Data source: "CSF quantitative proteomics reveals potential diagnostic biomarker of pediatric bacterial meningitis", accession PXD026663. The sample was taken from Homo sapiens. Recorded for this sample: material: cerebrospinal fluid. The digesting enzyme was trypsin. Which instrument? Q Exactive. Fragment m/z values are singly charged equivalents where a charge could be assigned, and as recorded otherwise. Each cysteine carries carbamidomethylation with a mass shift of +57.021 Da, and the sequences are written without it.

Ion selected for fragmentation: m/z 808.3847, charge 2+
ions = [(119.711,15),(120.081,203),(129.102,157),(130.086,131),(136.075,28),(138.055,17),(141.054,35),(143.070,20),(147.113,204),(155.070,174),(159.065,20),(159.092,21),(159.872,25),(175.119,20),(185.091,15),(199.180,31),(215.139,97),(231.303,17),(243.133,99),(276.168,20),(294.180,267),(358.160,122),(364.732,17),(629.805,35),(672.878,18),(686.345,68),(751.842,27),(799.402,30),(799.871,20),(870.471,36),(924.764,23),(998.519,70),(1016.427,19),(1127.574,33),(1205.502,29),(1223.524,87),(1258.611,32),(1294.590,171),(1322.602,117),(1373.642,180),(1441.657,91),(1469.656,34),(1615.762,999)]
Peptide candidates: unknown
Neutral mass: 1614.755 Da